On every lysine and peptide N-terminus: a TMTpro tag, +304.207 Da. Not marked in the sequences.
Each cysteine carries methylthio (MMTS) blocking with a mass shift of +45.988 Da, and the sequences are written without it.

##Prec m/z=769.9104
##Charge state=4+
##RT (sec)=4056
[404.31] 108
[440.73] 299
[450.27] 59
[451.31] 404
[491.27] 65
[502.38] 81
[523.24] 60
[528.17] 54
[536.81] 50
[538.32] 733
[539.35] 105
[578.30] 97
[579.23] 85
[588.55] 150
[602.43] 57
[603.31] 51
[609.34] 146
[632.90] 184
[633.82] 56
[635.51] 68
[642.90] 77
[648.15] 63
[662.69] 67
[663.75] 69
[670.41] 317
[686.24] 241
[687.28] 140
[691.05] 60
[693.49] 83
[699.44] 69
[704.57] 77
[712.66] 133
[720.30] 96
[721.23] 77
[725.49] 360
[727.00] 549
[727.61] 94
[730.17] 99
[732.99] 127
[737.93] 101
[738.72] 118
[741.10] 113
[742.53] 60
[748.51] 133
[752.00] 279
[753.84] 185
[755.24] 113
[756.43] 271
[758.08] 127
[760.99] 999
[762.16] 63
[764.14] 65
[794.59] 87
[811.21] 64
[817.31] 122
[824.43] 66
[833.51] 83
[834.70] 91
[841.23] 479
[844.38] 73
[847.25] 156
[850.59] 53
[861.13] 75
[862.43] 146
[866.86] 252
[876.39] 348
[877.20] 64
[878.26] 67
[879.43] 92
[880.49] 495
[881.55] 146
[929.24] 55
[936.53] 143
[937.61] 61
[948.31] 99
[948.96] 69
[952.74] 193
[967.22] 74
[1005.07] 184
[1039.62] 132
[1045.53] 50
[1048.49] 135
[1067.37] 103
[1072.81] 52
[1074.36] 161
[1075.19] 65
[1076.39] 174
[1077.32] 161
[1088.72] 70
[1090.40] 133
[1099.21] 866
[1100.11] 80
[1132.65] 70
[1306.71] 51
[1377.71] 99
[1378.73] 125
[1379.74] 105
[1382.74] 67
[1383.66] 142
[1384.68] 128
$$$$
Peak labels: 451.31 [y1 +K] | 538.32 [y2 +S] | 609.34 [y3 +A] | 880.49 [y6 +PSS] | 440.73 [y6++] | 491.27 [y7++ +T] | 670.41 [b3 +DTC] | 833.51 [b4 +Y] | 725.49 [b7++ +SPK] | 817.31 [b9++ +PS] | 866.86 [b10++ +V] | 1005.07 [b12++ +YL] | 1048.49 [b13++ +S] | 1099.21 [b14++ +T] | 862.43 [y6-H2O] | 1039.62 [b13-H2O++] | 539.35 [y2 M+1] | 881.55 [y6 M+1]
Sequence: DTCYSPKPSVYLSTPSSASK, secure, 99%
PTMs: only the fixed ones
Calculated mass: 3075.6078 Da
Precursor mass error: +1.5 ppm
Intensity explained: 33%
Protein match: CD2-associated protein (CD2AP, Q9Y5K6)
Organism: Homo sapiens
Residues the ladder does not order: D1-C3, S5-K7, P8-S9, Y11-L12, P15-S17

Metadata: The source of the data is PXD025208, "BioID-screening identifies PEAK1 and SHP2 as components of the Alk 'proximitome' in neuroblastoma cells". The sample under study is from Homo sapiens. Recorded for this sample: strain: neuroblastoma cell line expressing inducible ALK-BirA*; material: cells; extract: streptavidin pull-down of biotinylated proteins. Protease used: trypsin. Instrument = Orbitrap Fusion Lumos; fragmentation = CID. Fragment masses are of low resolution, good to about 0.5 m/z.